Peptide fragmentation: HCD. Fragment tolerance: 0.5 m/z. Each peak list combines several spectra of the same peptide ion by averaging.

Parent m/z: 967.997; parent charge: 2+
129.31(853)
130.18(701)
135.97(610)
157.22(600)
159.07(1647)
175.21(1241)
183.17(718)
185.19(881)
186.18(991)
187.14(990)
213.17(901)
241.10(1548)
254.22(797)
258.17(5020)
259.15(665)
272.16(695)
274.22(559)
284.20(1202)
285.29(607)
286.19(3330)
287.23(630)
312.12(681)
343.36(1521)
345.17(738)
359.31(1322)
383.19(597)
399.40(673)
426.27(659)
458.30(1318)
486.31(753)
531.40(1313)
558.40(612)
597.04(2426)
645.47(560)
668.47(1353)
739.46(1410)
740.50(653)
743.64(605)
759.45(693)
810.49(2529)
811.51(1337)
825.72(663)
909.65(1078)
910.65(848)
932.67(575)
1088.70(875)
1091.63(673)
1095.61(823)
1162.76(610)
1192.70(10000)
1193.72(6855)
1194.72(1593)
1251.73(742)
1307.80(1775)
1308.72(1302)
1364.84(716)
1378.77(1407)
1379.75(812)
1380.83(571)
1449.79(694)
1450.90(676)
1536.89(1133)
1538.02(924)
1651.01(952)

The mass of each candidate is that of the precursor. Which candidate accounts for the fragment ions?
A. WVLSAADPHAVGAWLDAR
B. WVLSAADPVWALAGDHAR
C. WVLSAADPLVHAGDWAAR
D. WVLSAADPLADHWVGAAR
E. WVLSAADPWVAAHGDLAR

Option E. Matching b and y ions: 13 for A, 17 for B, 13 for C, 13 for D and 19 for E.

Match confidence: high
Labelled peaks:
157.22	y1-H2O+
175.21	y1+
258.17	a2+
286.19	b2+
359.31	y3+
399.40	b3+
458.30	a4+
486.31	b4+
531.40	y5+
597.04	y11++
645.47	y12-H2O++
668.47	y6+
739.46	y7+
740.50	y7+ isotope
743.64	b7+
810.49	y8+
811.51	y8+ isotope
825.72	y16++
909.65	y9+
1095.61	y10+
1192.70	y11+
1193.72	y11+ isotope
1307.80	y12+
1308.72	y12+ isotope
1378.77	y13+
1379.75	y13+ isotope
1449.79	y14+
1450.90	y14+ isotope
1536.89	y15+
1538.02	y15+ isotope